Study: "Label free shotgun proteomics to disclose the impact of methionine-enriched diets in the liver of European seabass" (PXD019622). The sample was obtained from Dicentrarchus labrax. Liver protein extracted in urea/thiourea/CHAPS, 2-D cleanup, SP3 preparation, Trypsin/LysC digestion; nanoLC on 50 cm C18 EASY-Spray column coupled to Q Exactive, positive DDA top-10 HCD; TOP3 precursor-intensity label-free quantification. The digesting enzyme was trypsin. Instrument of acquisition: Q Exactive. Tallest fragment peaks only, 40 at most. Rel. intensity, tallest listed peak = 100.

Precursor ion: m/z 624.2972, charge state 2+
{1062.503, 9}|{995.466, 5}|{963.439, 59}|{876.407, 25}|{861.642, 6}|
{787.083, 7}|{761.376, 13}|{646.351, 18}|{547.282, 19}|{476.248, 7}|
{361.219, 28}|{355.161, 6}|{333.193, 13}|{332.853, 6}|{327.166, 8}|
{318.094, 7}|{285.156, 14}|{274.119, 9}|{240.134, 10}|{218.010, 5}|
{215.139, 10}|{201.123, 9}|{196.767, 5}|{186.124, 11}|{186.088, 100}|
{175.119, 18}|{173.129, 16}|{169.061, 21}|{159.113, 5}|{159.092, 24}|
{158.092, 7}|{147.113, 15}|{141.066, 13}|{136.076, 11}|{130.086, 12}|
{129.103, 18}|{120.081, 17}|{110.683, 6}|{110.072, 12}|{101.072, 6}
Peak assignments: 175.119 = y1 | 361.219 = y3 | 476.248 = y4 | 547.282 = y5 | 646.351 = y6 | 761.376 = y7 | 876.407 = y8 | 963.439 = y9 | 1062.503 = y10 | 186.088 = b2 | 285.156 = b3 | 169.061 = b2-NH3 | 355.161 = b4-NH3 | 158.092 = a2 | 318.094 = internal SDD
Top hit: ANVSDDVADSVR - secure, 99%
PTMs: none
Monoisotopic mass: 1246.5790 Da
Precursor error: +0.7 ppm
Cleavages seen: 9 of 11
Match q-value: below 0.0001
Protein match: Triosephosphate isomerase (tpi1a, A0A8C4I7E3)
Protein positions: 194-205
Taxon: Dicentrarchus labrax
Precursor neutral mass: 1246.580 Da
Residues the ladder does not order: A1-N2, S10-V11